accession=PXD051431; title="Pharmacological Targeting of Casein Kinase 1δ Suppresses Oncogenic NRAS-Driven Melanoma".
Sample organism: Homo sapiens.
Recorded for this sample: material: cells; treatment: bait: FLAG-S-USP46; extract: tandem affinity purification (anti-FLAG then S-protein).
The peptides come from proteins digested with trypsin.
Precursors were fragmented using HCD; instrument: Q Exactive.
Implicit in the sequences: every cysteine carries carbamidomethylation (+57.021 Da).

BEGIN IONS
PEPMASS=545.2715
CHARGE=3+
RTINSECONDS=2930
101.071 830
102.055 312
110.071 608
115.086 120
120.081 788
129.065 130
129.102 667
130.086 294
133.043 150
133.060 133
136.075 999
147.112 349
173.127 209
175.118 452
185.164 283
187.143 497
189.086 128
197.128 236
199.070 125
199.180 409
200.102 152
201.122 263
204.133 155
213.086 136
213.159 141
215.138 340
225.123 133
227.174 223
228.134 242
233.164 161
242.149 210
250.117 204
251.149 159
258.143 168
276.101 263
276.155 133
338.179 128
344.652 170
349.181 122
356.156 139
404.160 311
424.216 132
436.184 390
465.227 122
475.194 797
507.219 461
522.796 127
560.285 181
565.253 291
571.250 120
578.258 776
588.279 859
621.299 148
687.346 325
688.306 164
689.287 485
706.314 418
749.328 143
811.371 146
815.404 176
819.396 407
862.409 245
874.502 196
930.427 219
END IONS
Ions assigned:
147.112 → y1
276.155 → y2
436.184 → y3
507.219 → y4
578.258 → y5
706.314 → y6
819.396 → y7
276.101 → b2
404.160 → b3
475.194 → b4
588.279 → b5
687.346 → b6
815.404 → b7
129.102 → y1-H2O
130.086 → y1-NH3
258.143 → y2-H2O
688.306 → y6-H2O
689.287 → y6-NH3
344.652 → y6-H2O^2
930.427 → y8-NH3
465.227 → y8-H2O^2
571.250 → b5-NH3
560.285 → a5
101.071 → immonium Q
102.055 → immonium E
133.043 → immonium C(cam)
Possible peptides: {"M(+15.99)QQALVQLQAACEK": "99%"}
PTMs: oxidation on M1
Precursor mass error: -2.3 ppm
Share of listed intensity explained: 50%
Backbone bonds with an ion: 12 of 13
Source protein: Angiomotin (AMOT, Q4VCS5)
Position in protein: 606-619
Organism: Homo sapiens
Precursor neutral mass: 1632.793 Da
Order not shown by the fragments: M1-Q2